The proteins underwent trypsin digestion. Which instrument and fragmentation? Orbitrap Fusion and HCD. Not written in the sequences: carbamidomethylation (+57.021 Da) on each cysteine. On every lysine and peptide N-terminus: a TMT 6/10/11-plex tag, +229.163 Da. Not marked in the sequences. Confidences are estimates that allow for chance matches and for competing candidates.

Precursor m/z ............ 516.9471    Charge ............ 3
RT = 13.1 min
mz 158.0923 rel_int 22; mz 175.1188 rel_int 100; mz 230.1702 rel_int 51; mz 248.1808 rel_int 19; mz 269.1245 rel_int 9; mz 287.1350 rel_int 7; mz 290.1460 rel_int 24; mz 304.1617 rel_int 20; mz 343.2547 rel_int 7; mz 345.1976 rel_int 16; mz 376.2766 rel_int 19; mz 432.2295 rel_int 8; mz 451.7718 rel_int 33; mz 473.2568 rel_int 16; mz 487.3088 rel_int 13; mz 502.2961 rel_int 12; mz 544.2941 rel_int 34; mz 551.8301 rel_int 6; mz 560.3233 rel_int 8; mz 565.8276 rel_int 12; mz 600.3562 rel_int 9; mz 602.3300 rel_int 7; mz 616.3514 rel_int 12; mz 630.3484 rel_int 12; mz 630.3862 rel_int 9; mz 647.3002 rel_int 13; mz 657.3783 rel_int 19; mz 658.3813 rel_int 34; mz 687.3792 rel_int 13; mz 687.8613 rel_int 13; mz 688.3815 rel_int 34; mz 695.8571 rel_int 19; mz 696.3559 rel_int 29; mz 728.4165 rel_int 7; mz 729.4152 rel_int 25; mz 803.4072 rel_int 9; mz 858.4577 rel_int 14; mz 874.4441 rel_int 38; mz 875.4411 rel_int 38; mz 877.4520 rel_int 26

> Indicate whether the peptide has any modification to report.
None to report.

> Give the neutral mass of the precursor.
A neutral mass of 1547.819 Da follows from (m/z − 1.00728) × 3.

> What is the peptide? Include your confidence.
* AKEDEVEDR: highly likely

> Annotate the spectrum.
- 158.0923: y1-NH3
- 175.1188: y1
- 230.1702: intact tag
- 290.1460: y2
- 451.7718: b4^2+
- 565.8276: b6^2+
- 630.3484: b7^2+
- 647.3002: y5
- 687.8613: b8^2+

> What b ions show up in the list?
b4, b6, b7 and b8.